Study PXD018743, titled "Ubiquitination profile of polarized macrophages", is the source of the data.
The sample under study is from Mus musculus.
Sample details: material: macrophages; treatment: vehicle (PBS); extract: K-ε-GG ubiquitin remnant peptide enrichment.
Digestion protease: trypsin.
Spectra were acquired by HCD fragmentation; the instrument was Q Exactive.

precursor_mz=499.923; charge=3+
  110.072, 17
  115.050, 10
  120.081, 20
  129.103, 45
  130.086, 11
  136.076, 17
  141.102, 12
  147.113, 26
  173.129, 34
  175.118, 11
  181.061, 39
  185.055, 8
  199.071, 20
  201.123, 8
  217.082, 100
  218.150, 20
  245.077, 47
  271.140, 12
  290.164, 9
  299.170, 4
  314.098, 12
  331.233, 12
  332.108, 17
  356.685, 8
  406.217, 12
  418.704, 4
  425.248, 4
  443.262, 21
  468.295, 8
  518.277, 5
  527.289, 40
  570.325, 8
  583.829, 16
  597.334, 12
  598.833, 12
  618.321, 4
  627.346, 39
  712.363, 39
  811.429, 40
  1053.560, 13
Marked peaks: imm(H) 110.072; y1-H2O 129.103; y1-NH3 130.086; y1 147.113; y2-NH3 201.123; a2 217.082; y2 218.150; b2 245.077; y5-H2O^2 290.164; y5^2 299.170; b3-H2O 314.098; y3 331.233; b3 332.108; y6^2 356.685; y7^2 406.217; int. SLK[+114.0429]-H2O 425.248; int. SLK[+114.0429] 443.262; y4 468.295; y8-H2O^2 518.277; y8^2 527.289; int. LK[+114.0429]VD 570.325; y9^2 583.829; y5 597.334; y10^2 627.346; y6 712.363; y7 811.429; y8 1053.560
Sequence: DESLK[+114.0429]VDEHLAK, confident, 99%
Molecular formula: C63H104N18O24 | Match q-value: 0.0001 | Organism: Mus musculus | Neutral mass: 1496.747 Da | Residues whose order the peaks leave open: D1-E2